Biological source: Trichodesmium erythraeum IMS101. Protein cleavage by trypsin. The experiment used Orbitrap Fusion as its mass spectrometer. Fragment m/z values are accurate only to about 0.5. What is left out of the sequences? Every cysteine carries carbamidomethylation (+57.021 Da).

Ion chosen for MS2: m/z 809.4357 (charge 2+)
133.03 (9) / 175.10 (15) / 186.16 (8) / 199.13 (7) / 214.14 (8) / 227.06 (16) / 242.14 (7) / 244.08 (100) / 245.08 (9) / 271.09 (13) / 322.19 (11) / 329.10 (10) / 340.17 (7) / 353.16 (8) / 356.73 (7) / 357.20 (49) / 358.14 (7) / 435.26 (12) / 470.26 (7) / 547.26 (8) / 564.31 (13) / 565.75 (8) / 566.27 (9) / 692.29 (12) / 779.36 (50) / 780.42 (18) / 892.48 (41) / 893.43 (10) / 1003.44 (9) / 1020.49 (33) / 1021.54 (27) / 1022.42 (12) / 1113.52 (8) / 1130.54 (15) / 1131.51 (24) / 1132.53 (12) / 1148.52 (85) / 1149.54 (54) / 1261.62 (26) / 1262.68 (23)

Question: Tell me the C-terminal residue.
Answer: R = arginine.

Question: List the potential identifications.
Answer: {"DQLIQQLSQELFR": "near certain"}

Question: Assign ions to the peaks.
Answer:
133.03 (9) unassigned / 175.10 (15) y1 / 186.16 (8) unassigned / 199.13 (7) unassigned / 214.14 (8) unassigned / 227.06 (16) b2-17 / 242.14 (7) unassigned / 244.08 (100) b2 / 245.08 (9) unassigned / 271.09 (13) unassigned / 322.19 (11) y2 / 329.10 (10) a3 / 340.17 (7) b3-17 / 353.16 (8) unassigned / 356.73 (7) unassigned / 357.20 (49) b3 / 358.14 (7) b3 iso1 / 435.26 (12) y3 / 470.26 (7) b4 / 547.26 (8) y4-17 / 564.31 (13) y4 / 565.75 (8) y9-18^2 / 566.27 (9) unassigned / 692.29 (12) y5 / 779.36 (50) y6 / 780.42 (18) y6 iso1 / 892.48 (41) y7 / 893.43 (10) y7 iso1 / 1003.44 (9) y8-17 / 1020.49 (33) y8 / 1021.54 (27) unassigned / 1022.42 (12) unassigned / 1113.52 (8) unassigned / 1130.54 (15) y9-18 / 1131.51 (24) y9-17 / 1132.53 (12) y9-17 iso1 / 1148.52 (85) y9 / 1149.54 (54) y9 iso1 / 1261.62 (26) y10 / 1262.68 (23) y10 iso1

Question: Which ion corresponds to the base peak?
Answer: The signal at m/z 244.08 is annotated b2: the first 2 residues (DQ), charge 1+.